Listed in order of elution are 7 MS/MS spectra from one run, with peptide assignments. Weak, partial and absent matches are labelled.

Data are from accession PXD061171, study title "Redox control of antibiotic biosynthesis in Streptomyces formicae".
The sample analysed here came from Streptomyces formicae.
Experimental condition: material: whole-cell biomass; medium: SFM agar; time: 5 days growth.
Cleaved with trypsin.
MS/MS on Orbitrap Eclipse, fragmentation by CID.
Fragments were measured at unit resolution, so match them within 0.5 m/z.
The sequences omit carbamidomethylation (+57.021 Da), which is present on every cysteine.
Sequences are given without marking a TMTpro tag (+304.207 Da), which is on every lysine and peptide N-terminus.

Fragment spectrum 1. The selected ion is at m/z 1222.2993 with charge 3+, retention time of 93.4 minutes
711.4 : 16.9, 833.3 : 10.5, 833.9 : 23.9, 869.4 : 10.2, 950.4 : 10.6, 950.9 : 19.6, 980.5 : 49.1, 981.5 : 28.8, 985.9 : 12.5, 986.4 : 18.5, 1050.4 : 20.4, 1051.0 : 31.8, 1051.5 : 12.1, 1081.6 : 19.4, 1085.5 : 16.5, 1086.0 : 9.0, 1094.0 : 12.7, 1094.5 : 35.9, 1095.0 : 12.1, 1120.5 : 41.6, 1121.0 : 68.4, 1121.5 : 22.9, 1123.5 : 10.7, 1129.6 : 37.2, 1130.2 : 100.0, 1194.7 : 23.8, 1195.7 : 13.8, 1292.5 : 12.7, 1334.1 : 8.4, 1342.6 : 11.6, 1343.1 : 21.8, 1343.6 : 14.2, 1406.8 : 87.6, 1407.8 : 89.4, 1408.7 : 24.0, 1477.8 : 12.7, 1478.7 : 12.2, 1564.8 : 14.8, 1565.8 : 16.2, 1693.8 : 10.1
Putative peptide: VERPLYPFDEDAYAESAPDLTPVQLSPLAR selected as M+1
Estimated probability: 90%
Bond coverage: 10 of 29; Source protein: MlrC (KY5_0959c, A0A291Q3A4)
Annotation:
711.4 : 16.9 [b9 2+], 833.3 : 10.5 [none], 833.9 : 23.9 [none], 869.4 : 10.2 [b12 2+], 950.4 : 10.6 [none], 950.9 : 19.6 [b13 2+], 980.5 : 49.1 [y9], 981.5 : 28.8 [y9 13C], 985.9 : 12.5 [b14 2+], 986.4 : 18.5 [none], 1050.4 : 20.4 [none], 1051.0 : 31.8 [b15 2+], 1051.5 : 12.1 [none], 1081.6 : 19.4 [y10], 1085.5 : 16.5 [b16-NH3 2+ or b16-H2O 2+], 1086.0 : 9.0 [none], 1094.0 : 12.7 [none], 1094.5 : 35.9 [b16 2+], 1095.0 : 12.1 [none], 1120.5 : 41.6 [b17-H2O 2+], 1121.0 : 68.4 [none], 1121.5 : 22.9 [none], 1123.5 : 10.7 [none], 1129.6 : 37.2 [b17 2+], 1130.2 : 100.0 [none], 1194.7 : 23.8 [y11], 1195.7 : 13.8 [y11 13C], 1292.5 : 12.7 [none], 1334.1 : 8.4 [b21-NH3 2+ or b21-H2O 2+], 1342.6 : 11.6 [none], 1343.1 : 21.8 [b21 2+], 1343.6 : 14.2 [none], 1406.8 : 87.6 [y13], 1407.8 : 89.4 [y13 13C], 1408.7 : 24.0 [none], 1477.8 : 12.7 [y14], 1478.7 : 12.2 [y14 13C], 1564.8 : 14.8 [y15], 1565.8 : 16.2 [none], 1693.8 : 10.1 [y16]

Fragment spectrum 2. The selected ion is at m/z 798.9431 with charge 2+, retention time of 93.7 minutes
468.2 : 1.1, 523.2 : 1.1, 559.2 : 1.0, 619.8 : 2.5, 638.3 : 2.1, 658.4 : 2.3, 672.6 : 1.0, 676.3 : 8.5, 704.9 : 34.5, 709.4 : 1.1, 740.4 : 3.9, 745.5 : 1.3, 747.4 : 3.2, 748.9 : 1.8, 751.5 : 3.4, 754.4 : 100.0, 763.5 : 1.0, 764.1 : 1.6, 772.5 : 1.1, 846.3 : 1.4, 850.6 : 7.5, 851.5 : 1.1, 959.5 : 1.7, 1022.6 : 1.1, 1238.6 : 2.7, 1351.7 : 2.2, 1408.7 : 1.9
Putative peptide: YGILVGDTDLGVA
Estimated probability: 90%
Bond coverage: 8 of 12; Source protein: Aminopeptidase N (KY5_1178, A0A291Q3X4); Termini: one end was not made by the enzyme
Annotation:
468.2 : 1.1 [b1], 523.2 : 1.1 [none], 559.2 : 1.0 [none], 619.8 : 2.5 [none], 638.3 : 2.1 [b3], 658.4 : 2.3 [none], 672.6 : 1.0 [none], 676.3 : 8.5 [b10 2+], 704.9 : 34.5 [none], 709.4 : 1.1 [none], 740.4 : 3.9 [none], 745.5 : 1.3 [none], 747.4 : 3.2 [y8], 748.9 : 1.8 [none], 751.5 : 3.4 [b4], 754.4 : 100.0 [none], 763.5 : 1.0 [none], 764.1 : 1.6 [none], 772.5 : 1.1 [none], 846.3 : 1.4 [none], 850.6 : 7.5 [b5], 851.5 : 1.1 [b5 13C], 959.5 : 1.7 [none], 1022.6 : 1.1 [b7], 1238.6 : 2.7 [b9], 1351.7 : 2.2 [b10], 1408.7 : 1.9 [b11]

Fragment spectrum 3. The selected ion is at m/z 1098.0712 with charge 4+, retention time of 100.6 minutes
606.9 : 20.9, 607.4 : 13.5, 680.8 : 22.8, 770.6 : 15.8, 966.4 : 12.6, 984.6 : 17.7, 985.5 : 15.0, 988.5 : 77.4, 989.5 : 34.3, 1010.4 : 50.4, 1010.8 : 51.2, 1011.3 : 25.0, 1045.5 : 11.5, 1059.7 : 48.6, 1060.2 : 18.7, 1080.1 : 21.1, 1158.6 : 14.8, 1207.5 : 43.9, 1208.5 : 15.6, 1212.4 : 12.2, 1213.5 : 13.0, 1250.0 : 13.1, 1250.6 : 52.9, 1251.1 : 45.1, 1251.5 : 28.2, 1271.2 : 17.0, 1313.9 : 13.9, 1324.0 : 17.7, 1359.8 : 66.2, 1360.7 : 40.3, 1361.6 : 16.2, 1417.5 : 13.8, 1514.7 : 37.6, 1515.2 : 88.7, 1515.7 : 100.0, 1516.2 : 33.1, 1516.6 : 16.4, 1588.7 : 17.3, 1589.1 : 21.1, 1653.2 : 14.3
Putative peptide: VIGPVVDVEFPVDAM(ox)PEIYNALHVQVDDPAEEGAK selected as M+2
Estimated probability: 40%
Alternative assignments: VIGPVVDVEFPVDAM(ox)PEIYN(deam)ALHVQVDDPAEEGAK selected as M+1 15%
The 1 Da shift has two readings: isotope or deamidation.
Annotation (first sequence):
606.9 : 20.9 [b9 2+], 607.4 : 13.5 [none], 680.8 : 22.8 [none], 770.6 : 15.8 [b5], 966.4 : 12.6 [none], 984.6 : 17.7 [b7], 985.5 : 15.0 [none], 988.5 : 77.4 [y7-NH3], 989.5 : 34.3 [y7-NH3 13C], 1010.4 : 50.4 [y25 3+], 1010.8 : 51.2 [none], 1011.3 : 25.0 [none], 1045.5 : 11.5 [none], 1059.7 : 48.6 [none], 1060.2 : 18.7 [none], 1080.1 : 21.1 [none], 1158.6 : 14.8 [none], 1207.5 : 43.9 [none], 1208.5 : 15.6 [none], 1212.4 : 12.2 [none], 1213.5 : 13.0 [none], 1250.0 : 13.1 [none], 1250.6 : 52.9 [y20 2+], 1251.1 : 45.1 [none], 1251.5 : 28.2 [none], 1271.2 : 17.0 [none], 1313.9 : 13.9 [none], 1324.0 : 17.7 [y21 2+], 1359.8 : 66.2 [b10], 1360.7 : 40.3 [b10 13C], 1361.6 : 16.2 [none], 1417.5 : 13.8 [none], 1514.7 : 37.6 [none], 1515.2 : 88.7 [y25 2+], 1515.7 : 100.0 [none], 1516.2 : 33.1 [none], 1516.6 : 16.4 [none], 1588.7 : 17.3 [y26 2+], 1589.1 : 21.1 [none], 1653.2 : 14.3 [y27 2+]

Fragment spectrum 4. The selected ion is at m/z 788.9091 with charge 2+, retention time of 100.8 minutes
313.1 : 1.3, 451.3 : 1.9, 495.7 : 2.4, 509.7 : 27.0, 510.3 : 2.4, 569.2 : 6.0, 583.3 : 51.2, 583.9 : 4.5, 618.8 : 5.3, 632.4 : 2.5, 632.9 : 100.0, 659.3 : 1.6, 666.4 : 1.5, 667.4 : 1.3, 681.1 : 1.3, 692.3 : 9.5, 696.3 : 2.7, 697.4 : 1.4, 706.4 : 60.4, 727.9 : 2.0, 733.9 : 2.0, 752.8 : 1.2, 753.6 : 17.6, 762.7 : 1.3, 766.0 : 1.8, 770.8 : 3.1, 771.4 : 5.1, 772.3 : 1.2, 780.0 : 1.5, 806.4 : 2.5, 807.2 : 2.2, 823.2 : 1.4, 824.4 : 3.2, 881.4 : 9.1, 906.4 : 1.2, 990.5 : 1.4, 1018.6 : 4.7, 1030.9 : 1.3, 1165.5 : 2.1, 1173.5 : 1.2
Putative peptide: VFSDQHFVFF
Estimated probability: 99%
Bond coverage: 6 of 9; Source protein: Tellurium resistance protein TerD (KY5_3687, A0A291QB67); Termini: one end was not made by the enzyme
Annotation:
313.1 : 1.3 [y2], 451.3 : 1.9 [none], 495.7 : 2.4 [none], 509.7 : 27.0 [b6 2+], 510.3 : 2.4 [none], 569.2 : 6.0 [none], 583.3 : 51.2 [b7 2+], 583.9 : 4.5 [none], 618.8 : 5.3 [none], 632.4 : 2.5 [none], 632.9 : 100.0 [b8 2+], 659.3 : 1.6 [none], 666.4 : 1.5 [none], 667.4 : 1.3 [none], 681.1 : 1.3 [none], 692.3 : 9.5 [none], 696.3 : 2.7 [y5], 697.4 : 1.4 [y5 13C], 706.4 : 60.4 [b9 2+], 727.9 : 2.0 [none], 733.9 : 2.0 [none], 752.8 : 1.2 [none], 753.6 : 17.6 [b4], 762.7 : 1.3 [none], 766.0 : 1.8 [none], 770.8 : 3.1 [none], 771.4 : 5.1 [none], 772.3 : 1.2 [none], 780.0 : 1.5 [none], 806.4 : 2.5 [y6-H2O], 807.2 : 2.2 [none], 823.2 : 1.4 [none], 824.4 : 3.2 [y6], 881.4 : 9.1 [b5], 906.4 : 1.2 [none], 990.5 : 1.4 [none], 1018.6 : 4.7 [b6], 1030.9 : 1.3 [none], 1165.5 : 2.1 [b7], 1173.5 : 1.2 [none]

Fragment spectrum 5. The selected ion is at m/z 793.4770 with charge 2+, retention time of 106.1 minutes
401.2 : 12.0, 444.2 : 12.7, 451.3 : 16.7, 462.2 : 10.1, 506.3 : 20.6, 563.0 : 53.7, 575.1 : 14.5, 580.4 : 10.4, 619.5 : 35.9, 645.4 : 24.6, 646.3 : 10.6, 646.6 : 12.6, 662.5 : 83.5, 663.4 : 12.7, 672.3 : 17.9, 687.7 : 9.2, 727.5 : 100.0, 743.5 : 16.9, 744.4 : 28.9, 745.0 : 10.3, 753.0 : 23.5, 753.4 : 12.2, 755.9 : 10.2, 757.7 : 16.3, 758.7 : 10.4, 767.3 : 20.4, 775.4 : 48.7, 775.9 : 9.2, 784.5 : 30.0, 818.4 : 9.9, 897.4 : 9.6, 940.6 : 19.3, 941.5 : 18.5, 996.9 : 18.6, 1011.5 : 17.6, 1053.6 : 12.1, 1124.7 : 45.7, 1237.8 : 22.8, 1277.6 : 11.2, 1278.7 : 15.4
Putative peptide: LNIPVVAILDTN
Estimated probability: 99%
Bond coverage: 5 of 11; Source protein: Small ribosomal subunit protein uS2 (rpsB, A0A291QG86); Termini: one end was not made by the enzyme
Annotation:
401.2 : 12.0 [none], 444.2 : 12.7 [y4-H2O], 451.3 : 16.7 [none], 462.2 : 10.1 [y4], 506.3 : 20.6 [none], 563.0 : 53.7 [none], 575.1 : 14.5 [y5], 580.4 : 10.4 [none], 619.5 : 35.9 [none], 645.4 : 24.6 [b3], 646.3 : 10.6 [y6], 646.6 : 12.6 [none], 662.5 : 83.5 [none], 663.4 : 12.7 [none], 672.3 : 17.9 [none], 687.7 : 9.2 [none], 727.5 : 100.0 [none], 743.5 : 16.9 [none], 744.4 : 28.9 [none], 745.0 : 10.3 [none], 753.0 : 23.5 [none], 753.4 : 12.2 [none], 755.9 : 10.2 [none], 757.7 : 16.3 [none], 758.7 : 10.4 [none], 767.3 : 20.4 [none], 775.4 : 48.7 [none], 775.9 : 9.2 [none], 784.5 : 30.0 [p-H2O 2+], 818.4 : 9.9 [none], 897.4 : 9.6 [none], 940.6 : 19.3 [b6], 941.5 : 18.5 [y9], 996.9 : 18.6 [none], 1011.5 : 17.6 [b7], 1053.6 : 12.1 [none], 1124.7 : 45.7 [b8], 1237.8 : 22.8 [b9], 1277.6 : 11.2 [none], 1278.7 : 15.4 [none]

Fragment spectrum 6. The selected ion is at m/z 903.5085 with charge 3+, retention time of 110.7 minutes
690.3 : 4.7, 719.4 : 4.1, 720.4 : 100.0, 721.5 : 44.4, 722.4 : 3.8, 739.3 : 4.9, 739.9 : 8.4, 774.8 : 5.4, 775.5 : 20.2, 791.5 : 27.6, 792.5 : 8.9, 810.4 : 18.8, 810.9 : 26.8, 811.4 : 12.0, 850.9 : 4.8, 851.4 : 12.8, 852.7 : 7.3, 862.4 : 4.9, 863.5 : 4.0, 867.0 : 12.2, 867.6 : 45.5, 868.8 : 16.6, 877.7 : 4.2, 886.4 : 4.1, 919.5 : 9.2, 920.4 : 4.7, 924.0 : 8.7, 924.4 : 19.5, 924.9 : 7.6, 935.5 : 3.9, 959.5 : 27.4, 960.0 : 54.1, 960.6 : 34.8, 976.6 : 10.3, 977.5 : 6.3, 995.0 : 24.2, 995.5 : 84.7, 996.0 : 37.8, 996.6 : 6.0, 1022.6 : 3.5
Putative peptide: FADALLTGVDAVAALGGAAPGDK
Estimated probability: 90%
Bond coverage: 8 of 22; Source protein: Phosphoenolpyruvate-dihydroxyacetone phosphotransferase, ADP-binding subunit DhaL (KY5_0812, A0A291Q251); Termini: one end was not made by the enzyme
Annotation:
690.3 : 4.7 [none], 719.4 : 4.1 [none], 720.4 : 100.0 [y4], 721.5 : 44.4 [y4 13C], 722.4 : 3.8 [none], 739.3 : 4.9 [none], 739.9 : 8.4 [b12 2+], 774.8 : 5.4 [none], 775.5 : 20.2 [none], 791.5 : 27.6 [y5], 792.5 : 8.9 [y5 13C], 810.4 : 18.8 [none], 810.9 : 26.8 [b14 2+], 811.4 : 12.0 [none], 850.9 : 4.8 [none], 851.4 : 12.8 [none], 852.7 : 7.3 [none], 862.4 : 4.9 [y6], 863.5 : 4.0 [none], 867.0 : 12.2 [b15 2+], 867.6 : 45.5 [none], 868.8 : 16.6 [none], 877.7 : 4.2 [none], 886.4 : 4.1 [none], 919.5 : 9.2 [y7], 920.4 : 4.7 [y7 13C], 924.0 : 8.7 [none], 924.4 : 19.5 [b17 2+], 924.9 : 7.6 [none], 935.5 : 3.9 [b6], 959.5 : 27.4 [none], 960.0 : 54.1 [b18 2+], 960.6 : 34.8 [none], 976.6 : 10.3 [y8], 977.5 : 6.3 [y8 13C], 995.0 : 24.2 [none], 995.5 : 84.7 [b19 2+], 996.0 : 37.8 [none], 996.6 : 6.0 [none], 1022.6 : 3.5 [none]

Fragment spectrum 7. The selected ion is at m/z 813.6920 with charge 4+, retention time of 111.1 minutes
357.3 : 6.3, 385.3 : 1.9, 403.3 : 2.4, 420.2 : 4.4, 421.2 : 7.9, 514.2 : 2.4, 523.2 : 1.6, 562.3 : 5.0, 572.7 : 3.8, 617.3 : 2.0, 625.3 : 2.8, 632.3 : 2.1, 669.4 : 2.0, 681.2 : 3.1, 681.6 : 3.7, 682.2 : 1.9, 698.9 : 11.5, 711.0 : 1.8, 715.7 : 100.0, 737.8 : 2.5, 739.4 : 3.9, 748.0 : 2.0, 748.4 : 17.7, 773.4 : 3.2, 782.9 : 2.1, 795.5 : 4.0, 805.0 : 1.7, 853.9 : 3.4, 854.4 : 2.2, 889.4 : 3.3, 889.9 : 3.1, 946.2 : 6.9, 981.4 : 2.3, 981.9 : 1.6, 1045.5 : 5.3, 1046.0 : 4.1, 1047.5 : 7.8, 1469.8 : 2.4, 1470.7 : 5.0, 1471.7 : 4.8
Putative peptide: SVPCLTTVQALAAAVQGIEALN(deam)HGDVGVR
Estimated probability: 85%
Bond coverage: 8 of 28; Source protein: Carbamoyl phosphate synthase large chain (carB, A0A291Q485)
Annotation:
357.3 : 6.3 [none], 385.3 : 1.9 [none], 403.3 : 2.4 [none], 420.2 : 4.4 [none], 421.2 : 7.9 [none], 514.2 : 2.4 [none], 523.2 : 1.6 [none], 562.3 : 5.0 [none], 572.7 : 3.8 [none], 617.3 : 2.0 [none], 625.3 : 2.8 [none], 632.3 : 2.1 [none], 669.4 : 2.0 [none], 681.2 : 3.1 [none], 681.6 : 3.7 [none], 682.2 : 1.9 [none], 698.9 : 11.5 [none], 711.0 : 1.8 [none], 715.7 : 100.0 [none], 737.8 : 2.5 [none], 739.4 : 3.9 [y7], 748.0 : 2.0 [none], 748.4 : 17.7 [b4], 773.4 : 3.2 [none], 782.9 : 2.1 [y15 2+], 795.5 : 4.0 [none], 805.0 : 1.7 [none], 853.9 : 3.4 [y17 2+], 854.4 : 2.2 [y8], 889.4 : 3.3 [y18 2+], 889.9 : 3.1 [none], 946.2 : 6.9 [y19 2+], 981.4 : 2.3 [y20 2+], 981.9 : 1.6 [none], 1045.5 : 5.3 [none], 1046.0 : 4.1 [none], 1047.5 : 7.8 [none], 1469.8 : 2.4 [none], 1470.7 : 5.0 [none], 1471.7 : 4.8 [none]